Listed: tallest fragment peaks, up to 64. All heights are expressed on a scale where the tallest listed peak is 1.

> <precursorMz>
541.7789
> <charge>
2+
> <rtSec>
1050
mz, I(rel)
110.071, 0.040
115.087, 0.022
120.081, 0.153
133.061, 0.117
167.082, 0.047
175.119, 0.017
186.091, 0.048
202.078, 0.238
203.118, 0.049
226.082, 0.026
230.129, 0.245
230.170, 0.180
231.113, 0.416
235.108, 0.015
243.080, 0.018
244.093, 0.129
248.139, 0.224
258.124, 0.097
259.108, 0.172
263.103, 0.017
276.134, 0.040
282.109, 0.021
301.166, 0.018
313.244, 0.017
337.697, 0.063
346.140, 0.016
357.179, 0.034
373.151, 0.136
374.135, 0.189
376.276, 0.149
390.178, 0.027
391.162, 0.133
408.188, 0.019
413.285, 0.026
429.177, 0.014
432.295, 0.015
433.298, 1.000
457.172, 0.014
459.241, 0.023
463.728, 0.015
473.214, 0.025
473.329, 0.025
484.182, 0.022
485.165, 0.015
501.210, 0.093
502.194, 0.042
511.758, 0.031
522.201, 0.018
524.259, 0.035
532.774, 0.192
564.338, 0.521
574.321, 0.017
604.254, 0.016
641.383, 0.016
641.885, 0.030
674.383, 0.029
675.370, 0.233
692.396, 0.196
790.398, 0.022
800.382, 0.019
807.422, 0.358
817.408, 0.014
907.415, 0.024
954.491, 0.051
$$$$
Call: QFDQMGK[+229.1629]
Estimated probability: 99%
Modifications: a TMT 6/10/11-plex tag on K7; Chemical formula: C44[13C]4H76N11[15N]O14S; Explained intensity: 70%; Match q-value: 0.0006; Precursor neutral mass: 1081.543 Da; Order taken from the database: none
Ions assigned:
120.081: imm F
230.170: whole tag
235.108: int(FD-CO)
244.093: int(DQ)
248.139: a2
258.124: b2-H2O
259.108: b2-NH3
263.103: int(FD)
276.134: b2
373.151: b3-H2O
374.135: b3-NH3
376.276: y1
391.162: b3
433.298: y2
501.210: b4-H2O
502.194: b4-NH3
522.201: int(FDQM)
532.774: p-H2O++
564.338: y3
674.383: y4-H2O
675.370: y4-NH3
692.396: y4
790.398: y5-NH3
807.422: y5
954.491: y6

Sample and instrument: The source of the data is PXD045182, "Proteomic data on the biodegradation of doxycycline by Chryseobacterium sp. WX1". This sample is of Chryseobacterium sp. P567 origin. Sample conditions: strain: WX1; material: cells; time: 24 h; medium: doxycycline degradation medium. Proteolytic enzyme: trypsin. The instrument in this experiment was Orbitrap Exploris 480; ions were fragmented by HCD.